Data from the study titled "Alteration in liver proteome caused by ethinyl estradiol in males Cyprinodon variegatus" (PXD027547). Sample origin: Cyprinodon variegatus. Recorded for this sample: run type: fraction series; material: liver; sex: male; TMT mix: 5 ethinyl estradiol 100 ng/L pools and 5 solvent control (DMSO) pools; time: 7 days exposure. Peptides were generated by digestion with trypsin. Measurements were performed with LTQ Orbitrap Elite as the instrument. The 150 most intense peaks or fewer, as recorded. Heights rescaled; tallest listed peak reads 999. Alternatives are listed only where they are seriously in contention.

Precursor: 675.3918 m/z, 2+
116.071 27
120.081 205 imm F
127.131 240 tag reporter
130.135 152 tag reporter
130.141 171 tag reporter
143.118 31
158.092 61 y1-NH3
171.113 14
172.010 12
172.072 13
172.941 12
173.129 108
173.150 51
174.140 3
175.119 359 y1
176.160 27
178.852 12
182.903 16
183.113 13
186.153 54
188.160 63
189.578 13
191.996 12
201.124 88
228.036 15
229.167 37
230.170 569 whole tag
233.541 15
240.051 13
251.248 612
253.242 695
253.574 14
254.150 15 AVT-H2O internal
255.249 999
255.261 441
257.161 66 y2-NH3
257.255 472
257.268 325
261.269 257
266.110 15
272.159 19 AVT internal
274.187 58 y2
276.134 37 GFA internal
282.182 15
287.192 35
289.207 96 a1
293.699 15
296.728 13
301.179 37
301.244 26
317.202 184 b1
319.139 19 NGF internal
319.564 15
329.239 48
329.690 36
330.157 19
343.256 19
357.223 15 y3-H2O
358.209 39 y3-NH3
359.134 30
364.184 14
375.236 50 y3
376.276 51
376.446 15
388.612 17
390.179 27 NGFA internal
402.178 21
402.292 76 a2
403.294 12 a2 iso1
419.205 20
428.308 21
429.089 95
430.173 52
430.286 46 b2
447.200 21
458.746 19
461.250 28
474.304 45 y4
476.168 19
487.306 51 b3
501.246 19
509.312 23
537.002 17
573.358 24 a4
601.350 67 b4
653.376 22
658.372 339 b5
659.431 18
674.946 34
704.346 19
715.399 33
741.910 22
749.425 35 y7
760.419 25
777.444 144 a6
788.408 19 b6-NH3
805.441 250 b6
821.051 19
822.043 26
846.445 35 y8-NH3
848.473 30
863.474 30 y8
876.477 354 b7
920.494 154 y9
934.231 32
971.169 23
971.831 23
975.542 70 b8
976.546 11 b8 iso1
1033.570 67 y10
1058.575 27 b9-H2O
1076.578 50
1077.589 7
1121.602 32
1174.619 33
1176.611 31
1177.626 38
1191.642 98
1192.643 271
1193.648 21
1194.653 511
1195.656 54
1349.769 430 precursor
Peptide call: [+229.1629]-SIGNGFAVTVR
Probability: 99%
PTMs: a TMT 6/10/11-plex tag on the N-terminus
Monoisotopic mass: 1348.7666 Da
Mass error: +1.8 ppm
Share of listed intensity explained: 41%
Bonds covered: 10 of 10
Protein's organism: Cyprinodon variegatus